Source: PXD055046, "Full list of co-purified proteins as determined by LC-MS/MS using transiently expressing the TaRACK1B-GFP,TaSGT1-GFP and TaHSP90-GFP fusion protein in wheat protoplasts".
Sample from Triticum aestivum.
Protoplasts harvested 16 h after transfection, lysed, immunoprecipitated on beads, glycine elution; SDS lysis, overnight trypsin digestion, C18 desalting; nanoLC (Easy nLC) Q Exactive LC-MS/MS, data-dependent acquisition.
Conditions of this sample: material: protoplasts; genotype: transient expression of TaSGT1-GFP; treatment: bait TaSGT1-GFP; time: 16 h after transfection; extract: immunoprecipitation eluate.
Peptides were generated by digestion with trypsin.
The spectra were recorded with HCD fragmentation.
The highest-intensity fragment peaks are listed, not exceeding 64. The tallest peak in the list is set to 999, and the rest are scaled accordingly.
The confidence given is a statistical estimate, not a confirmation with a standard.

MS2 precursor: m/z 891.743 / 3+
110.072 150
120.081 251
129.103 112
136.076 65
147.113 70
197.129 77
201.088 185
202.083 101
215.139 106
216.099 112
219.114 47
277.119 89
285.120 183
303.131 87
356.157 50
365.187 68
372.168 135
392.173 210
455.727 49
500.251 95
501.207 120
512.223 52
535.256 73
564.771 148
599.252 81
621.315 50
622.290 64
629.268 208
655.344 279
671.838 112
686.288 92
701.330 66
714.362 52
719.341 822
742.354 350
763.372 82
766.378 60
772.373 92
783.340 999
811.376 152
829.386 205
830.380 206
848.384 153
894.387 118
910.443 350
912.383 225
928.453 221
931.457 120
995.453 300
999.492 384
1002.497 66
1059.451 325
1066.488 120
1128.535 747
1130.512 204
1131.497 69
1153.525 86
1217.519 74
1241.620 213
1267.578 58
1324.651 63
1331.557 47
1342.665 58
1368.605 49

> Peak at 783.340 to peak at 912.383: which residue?
For a gap of 129.043, the match is glutamate (E), with residue mass 129.043.

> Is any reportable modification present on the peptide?
Yes. To report: oxidation on M21 and oxidation on M22.

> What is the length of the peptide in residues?
24 amino acid residues.

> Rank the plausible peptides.
AYHEQLSVAEITNSAFEPSSM[Oxidation]M[Oxidation]AK
ID confidence: near certain

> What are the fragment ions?
imm(H) = 110.072 | imm(F) = 120.081 | y1-H2O = 129.103 | imm(Y) = 136.076 | y1 = 147.113 | internal IT-H2O = 197.129 | internal AE = 201.088 | internal NS = 202.083 | internal IT = 215.139 | internal TN = 216.099 | internal AF = 219.114 | internal FE = 277.119 | internal TNS-H2O = 285.120 | internal TNS = 303.131 | y3 = 365.187 | b3 = 372.168 | y7++ = 392.173 | b8-H2O++ = 455.727 | b9++ = 500.251 | b4 = 501.207 | y4 = 512.223 | y5-CH4SO = 535.256 | b10++ = 564.771 | y5 = 599.252 | b11++ = 621.315 | y6-CH4SO = 622.290 | b5 = 629.268 | b12++ = 671.838 | y6 = 686.288 | a6 = 714.362 | y7-CH4SO = 719.341 | b6 = 742.354 | b14-H2O++ = 763.372 | b14++ = 772.373 | y7 = 783.340 | b7-H2O = 811.376 | b7 = 829.386 | y8-CH4SO = 848.384 | b8-H2O = 910.443 | y8 = 912.383 | b8 = 928.453 | y9-CH4SO = 995.453 | b9 = 999.492 | y9 = 1059.451 | y10-CH4SO = 1066.488 | b10 = 1128.535 | y11-CH4SO = 1153.525 | y11 = 1217.519 | b11 = 1241.620 | b12-H2O = 1324.651 | y12 = 1331.557 | b12 = 1342.665 | y13-CH4SO = 1368.605

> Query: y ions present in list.
y1, y3, y4, y5, y6, y7, y8, y9, y11 and y12.

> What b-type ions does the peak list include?
b3, b4, b5, b6, b7, b8, b9, b10, b11, b12 and b14.

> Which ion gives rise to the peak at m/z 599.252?
m/z 599.252 is assigned as y5, that is, the last 5 residues (SMMAK), charge 1+.

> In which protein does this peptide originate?
Tubulin alpha chain (TUBA, Q9ZRB7), residues 281 to 304; number of other genes with the same peptide: 4.